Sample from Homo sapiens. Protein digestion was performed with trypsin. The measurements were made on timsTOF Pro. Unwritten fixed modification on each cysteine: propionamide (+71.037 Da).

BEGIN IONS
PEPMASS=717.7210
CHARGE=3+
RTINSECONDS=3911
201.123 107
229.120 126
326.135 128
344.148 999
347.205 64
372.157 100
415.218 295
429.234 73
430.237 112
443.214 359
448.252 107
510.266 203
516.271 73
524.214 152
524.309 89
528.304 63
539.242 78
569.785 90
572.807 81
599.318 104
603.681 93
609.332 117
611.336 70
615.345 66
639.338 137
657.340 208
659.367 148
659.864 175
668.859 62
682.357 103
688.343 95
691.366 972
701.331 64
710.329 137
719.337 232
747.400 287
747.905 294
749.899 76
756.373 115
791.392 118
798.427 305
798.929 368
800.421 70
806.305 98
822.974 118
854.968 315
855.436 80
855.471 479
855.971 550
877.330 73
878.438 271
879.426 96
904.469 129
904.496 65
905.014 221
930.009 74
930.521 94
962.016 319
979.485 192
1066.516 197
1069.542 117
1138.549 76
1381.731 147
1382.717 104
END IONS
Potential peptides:
1) DLDVITIPSKDVVM[Oxidation]VHEPK: 99%
Mass error: +5.5 ppm
Intensity explained: 65%
Bonds covered: 12 of 18
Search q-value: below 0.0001
Taxon: Homo sapiens
Annotation: {"201.123": "a2", "229.120": "b2", "326.135": "b3-H2O", "344.148": "b3", "415.218": "a4", "429.234": "int(DVIT)", "443.214": "b4", "510.266": "y4", "599.318": "b11^2+", "609.332": "y5", "639.338": "b6-H2O", "657.340": "b6", "659.367": "y12-CH4SO^2+", "659.864": "y12-CH4SO^2+ isotope", "682.357": "y12-H2O^2+", "691.366": "y12^2+", "747.905": "y13^2+", "756.373": "y6", "798.427": "y14^2+", "798.929": "y14^2+ isotope", "822.974": "y15-CH4SO^2+", "854.968": "y15^2+", "855.436": "y7", "855.471": "y15^2+ isotope", "855.971": "y15^2+ 2nd isotope", "904.496": "y16^2+", "962.016": "y17^2+", "1069.542": "y9", "1381.731": "y12"}